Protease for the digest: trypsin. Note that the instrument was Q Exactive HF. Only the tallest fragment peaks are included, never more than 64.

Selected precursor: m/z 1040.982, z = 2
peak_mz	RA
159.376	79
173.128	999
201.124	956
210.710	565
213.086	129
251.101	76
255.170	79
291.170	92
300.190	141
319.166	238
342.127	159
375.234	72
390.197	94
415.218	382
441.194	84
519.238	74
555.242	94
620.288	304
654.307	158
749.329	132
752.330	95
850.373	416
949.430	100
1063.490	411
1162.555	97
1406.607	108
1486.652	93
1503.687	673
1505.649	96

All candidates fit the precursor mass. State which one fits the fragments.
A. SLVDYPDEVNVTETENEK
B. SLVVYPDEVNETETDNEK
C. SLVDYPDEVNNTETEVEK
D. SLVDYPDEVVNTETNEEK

A, namely SLVDYPDEVNVTETENEK. The number of matched b and y ions is 14 for A, 4 for B, 10 for C and 12 for D.

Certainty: 0.99
Peak labels: 173.13: a2+, 201.12: b2+, 213.09: int(PD), 300.19: b3+, 342.13: int(PDE), 390.20: y3+, 415.22: b4+, 441.19: int(PDEV), 519.24: y4+, 555.24: int(PDEVN), 620.29: y5+, 654.31: int(PDEVNV), 749.33: y6+, 752.33: y13++, 850.37: y7+, 949.43: y8+, 1063.49: y9+, 1162.56: y10+, 1406.61: y12+, 1486.65: y13-NH3+, 1503.69: y13+